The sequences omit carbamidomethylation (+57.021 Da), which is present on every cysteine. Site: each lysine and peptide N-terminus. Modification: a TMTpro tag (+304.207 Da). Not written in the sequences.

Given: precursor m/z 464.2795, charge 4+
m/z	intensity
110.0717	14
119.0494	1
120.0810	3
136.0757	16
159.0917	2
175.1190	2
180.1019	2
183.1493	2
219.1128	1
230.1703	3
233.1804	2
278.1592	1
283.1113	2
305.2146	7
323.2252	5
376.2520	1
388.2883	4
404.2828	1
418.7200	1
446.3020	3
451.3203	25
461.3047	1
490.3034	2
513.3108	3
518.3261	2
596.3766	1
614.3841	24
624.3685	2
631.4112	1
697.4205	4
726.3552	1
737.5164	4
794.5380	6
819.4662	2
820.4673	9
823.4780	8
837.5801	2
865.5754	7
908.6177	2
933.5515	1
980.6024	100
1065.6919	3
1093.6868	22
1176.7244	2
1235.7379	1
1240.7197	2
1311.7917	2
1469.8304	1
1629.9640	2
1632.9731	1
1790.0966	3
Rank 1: KGADIM[+15.9949]YK (prob. 99%)
Chemical formula: C65[13C]21H143N13[15N]6O22S
Precursor mass error: -0.7 ppm
Backbone bonds with an ion: 7 of 7
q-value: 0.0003
Protein: ADP/ATP translocase (SLC25A4, A0A9F2KVX0)
Location: 245-252
Precursor neutral mass: 1853.089 Da
Matched peaks:
b(4) 980.6024
y(1) 451.3203
y(2) 614.3841
b(5) 1093.6868
Imm-Y 136.0757
b(3) 865.5754
tag ion 305.2146
b(2) 794.5380
y(3)-CH4SO 697.4205
b(1) 737.5164
a(5) 1065.6919
b(6) 1240.7197
b(6)-CH4SO 1176.7244
a(3) 837.5801
y(2)-H2O 596.3766

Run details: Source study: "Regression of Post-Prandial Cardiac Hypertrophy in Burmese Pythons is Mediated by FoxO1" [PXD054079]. The sample analysed here came from Python bivittatus. Experimental condition: material: heart ventricle tissue; mixed: pooled feeding timepoints (TMT multiplex). Digestion: trypsin. The mass spectrometer was Q Exactive HF-X. Note that fragments of known charge are reported as if singly charged.